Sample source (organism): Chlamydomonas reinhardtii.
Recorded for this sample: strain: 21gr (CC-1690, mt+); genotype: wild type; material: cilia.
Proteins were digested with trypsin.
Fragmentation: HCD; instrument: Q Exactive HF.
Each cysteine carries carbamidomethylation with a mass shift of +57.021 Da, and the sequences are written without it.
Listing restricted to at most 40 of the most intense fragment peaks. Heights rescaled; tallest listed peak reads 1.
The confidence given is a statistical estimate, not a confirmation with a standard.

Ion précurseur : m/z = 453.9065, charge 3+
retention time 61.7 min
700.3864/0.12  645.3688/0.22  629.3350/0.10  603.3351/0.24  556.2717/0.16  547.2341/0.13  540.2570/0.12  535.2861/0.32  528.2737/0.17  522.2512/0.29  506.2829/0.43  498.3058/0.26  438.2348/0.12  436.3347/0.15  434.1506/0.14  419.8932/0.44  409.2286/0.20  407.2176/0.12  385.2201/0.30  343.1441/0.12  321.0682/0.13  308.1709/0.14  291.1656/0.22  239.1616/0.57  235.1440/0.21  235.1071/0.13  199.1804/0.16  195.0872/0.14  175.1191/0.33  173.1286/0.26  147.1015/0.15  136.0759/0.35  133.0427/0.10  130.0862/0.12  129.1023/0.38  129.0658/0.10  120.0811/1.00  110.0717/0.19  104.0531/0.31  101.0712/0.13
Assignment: LLCCLPPPPHR
Reliability: 99%
Alternative assignments: -
Mods: only the fixed ones
Theoretical neutral mass: 1358.6951 Da
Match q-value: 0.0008
Protein match: Nephrocystin 3-like N-terminal domain-containing protein (CHLRE_13g563700v5, A0A2K3CZ61)
Protein positions: 1507-1517
Taxon: Chlamydomonas reinhardtii
Residues the ladder does not order: L1-C4, P9-H10
Identified fragments: 110.0717 (H immonium); 133.0427 (C(cam) immonium); 175.1191 (y1); 199.1804 (a2); 409.2286 (y3); 506.2829 (y4); 547.2341 (b4); 603.3351 (y5); 700.3864 (y6)